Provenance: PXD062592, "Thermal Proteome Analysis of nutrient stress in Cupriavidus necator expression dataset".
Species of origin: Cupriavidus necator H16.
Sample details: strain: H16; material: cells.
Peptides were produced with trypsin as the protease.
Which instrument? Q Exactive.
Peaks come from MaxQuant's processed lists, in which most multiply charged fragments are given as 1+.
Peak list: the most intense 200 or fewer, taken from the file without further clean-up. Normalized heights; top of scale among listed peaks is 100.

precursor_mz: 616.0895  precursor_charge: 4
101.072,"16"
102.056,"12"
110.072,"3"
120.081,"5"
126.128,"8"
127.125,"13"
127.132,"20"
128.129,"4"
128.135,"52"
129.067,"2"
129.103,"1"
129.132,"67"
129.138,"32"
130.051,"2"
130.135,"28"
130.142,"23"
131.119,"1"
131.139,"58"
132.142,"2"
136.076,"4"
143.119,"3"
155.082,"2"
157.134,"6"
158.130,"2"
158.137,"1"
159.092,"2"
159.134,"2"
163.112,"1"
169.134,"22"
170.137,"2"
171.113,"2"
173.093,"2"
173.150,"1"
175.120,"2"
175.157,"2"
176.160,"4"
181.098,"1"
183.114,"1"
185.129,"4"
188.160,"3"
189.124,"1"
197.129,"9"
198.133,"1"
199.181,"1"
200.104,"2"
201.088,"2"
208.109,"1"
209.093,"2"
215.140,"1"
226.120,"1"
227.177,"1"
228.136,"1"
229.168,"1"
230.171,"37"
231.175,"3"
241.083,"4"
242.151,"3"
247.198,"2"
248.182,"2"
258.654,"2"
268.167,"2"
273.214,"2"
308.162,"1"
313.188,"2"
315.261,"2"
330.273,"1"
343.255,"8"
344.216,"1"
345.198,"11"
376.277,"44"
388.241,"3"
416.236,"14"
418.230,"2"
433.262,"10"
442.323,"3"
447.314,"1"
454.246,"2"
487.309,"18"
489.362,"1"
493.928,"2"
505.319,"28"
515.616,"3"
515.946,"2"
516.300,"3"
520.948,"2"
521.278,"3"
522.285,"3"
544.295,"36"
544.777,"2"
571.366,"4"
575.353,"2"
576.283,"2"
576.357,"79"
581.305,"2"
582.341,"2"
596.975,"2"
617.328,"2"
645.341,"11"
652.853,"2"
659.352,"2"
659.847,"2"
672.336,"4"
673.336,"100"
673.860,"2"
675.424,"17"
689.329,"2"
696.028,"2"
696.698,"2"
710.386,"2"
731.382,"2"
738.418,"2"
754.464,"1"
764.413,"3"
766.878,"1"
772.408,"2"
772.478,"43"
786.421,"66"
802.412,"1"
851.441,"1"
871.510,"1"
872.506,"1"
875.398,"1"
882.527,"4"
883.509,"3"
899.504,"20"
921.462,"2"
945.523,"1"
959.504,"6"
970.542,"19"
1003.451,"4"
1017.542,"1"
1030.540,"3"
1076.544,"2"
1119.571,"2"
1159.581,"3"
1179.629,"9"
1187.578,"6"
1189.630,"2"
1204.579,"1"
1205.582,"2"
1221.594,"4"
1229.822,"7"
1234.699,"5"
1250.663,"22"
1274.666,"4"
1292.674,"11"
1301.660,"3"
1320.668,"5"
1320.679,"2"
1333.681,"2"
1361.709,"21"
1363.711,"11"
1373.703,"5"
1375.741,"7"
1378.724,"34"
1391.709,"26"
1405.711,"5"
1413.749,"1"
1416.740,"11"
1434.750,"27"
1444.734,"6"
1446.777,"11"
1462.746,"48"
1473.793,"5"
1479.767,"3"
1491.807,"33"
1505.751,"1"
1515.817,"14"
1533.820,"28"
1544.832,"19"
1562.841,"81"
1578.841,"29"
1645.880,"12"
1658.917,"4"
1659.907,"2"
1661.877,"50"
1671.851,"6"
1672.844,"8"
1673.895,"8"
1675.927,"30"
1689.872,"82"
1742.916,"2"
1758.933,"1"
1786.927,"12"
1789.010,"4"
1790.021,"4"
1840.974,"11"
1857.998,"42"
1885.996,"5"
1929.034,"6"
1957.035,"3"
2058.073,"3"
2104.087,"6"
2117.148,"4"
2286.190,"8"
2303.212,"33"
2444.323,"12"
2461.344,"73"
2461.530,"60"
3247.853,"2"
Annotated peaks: none
Candidate: no reliable match
Measured neutral mass: 2460.329 Da